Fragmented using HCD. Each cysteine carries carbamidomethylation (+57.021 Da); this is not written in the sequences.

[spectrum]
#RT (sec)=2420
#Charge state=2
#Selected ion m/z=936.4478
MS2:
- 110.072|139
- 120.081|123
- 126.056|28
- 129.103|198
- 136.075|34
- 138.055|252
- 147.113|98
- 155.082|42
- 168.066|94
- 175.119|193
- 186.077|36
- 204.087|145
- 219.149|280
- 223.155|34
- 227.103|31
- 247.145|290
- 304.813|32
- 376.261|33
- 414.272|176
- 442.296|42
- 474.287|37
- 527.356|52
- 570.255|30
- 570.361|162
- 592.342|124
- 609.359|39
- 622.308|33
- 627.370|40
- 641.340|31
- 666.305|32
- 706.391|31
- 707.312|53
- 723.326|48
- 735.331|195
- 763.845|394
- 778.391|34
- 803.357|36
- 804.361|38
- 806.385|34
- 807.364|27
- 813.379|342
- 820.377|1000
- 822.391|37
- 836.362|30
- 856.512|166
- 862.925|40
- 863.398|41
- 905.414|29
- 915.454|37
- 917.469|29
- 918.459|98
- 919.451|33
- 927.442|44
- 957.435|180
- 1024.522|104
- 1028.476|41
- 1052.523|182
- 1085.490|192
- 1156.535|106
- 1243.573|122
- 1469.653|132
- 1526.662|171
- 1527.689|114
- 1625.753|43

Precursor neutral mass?
Result 1870.881 Da; calc: (m/z − 1.00728) × 2.

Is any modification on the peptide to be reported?
No, none.

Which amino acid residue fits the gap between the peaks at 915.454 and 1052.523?
The residue mass of histidine (H) is 137.059, which matches the gap of 137.069.

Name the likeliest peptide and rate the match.
FVVGPESAGAHPGPACYR, probability 0.99

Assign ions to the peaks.
110.072 -> immonium H, 120.081 -> immonium F, 136.075 -> immonium Y, 155.082 -> int. GP, 175.119 -> y_1, 219.149 -> a_2, 227.103 -> int. PE, 247.145 -> b_2, 570.255 -> y_11-NH3^2, 666.305 -> y_5, 723.326 -> y_6, 735.331 -> y_14^2, 763.845 -> y_15^2, 803.357 -> y_7-NH3, 813.379 -> y_16^2, 820.377 -> y_7, 915.454 -> b_10, 927.442 -> precursor-H2O^2, 957.435 -> y_8, 1024.522 -> a_11, 1028.476 -> y_9, 1052.523 -> b_11, 1085.490 -> y_10, 1156.535 -> y_11, 1243.573 -> y_12, 1469.653 -> y_14, 1625.753 -> y_16